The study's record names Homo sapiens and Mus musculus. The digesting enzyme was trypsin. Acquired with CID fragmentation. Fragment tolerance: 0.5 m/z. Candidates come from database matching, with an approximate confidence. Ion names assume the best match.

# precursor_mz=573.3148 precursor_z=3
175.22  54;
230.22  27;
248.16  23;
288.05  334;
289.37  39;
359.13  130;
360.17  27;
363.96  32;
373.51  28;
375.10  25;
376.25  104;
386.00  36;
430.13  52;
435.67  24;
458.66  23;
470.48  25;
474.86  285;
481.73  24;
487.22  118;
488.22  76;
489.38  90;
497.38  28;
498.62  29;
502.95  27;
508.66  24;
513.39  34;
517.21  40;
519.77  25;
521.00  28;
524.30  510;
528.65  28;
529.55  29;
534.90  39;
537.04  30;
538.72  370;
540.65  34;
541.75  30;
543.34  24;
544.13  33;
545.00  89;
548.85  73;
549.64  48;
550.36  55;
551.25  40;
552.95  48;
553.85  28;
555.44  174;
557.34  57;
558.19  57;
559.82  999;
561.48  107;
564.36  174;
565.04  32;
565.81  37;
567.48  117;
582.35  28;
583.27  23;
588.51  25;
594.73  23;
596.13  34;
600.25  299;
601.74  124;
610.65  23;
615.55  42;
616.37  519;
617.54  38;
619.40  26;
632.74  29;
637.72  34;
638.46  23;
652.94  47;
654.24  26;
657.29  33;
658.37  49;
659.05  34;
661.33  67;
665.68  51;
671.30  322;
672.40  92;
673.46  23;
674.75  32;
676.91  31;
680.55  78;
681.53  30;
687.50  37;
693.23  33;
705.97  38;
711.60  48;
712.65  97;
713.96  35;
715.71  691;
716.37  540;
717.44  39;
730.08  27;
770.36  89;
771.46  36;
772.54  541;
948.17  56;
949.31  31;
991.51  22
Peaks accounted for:
mz,ion
288.05,y2
359.13,y3
360.17,y3 isotope
474.86,b7++
487.22,y4
524.30,b8++
559.82,b9++
567.48,precursor-H2O+++
600.25,y5
616.37,b10++
671.30,y6
672.40,y6 isotope
715.71,b12++
770.36,y7
771.46,y7 isotope
772.54,b13++
Best hit: [+229.1629]-TDSQSEAVAIQAIR (90%)
Formula: C69[13C]4H125N20[15N]O26 | Calculated mass: 1716.9209 Da | Explained intensity: 53% | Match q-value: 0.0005 | Precursor neutral mass: 1716.923 Da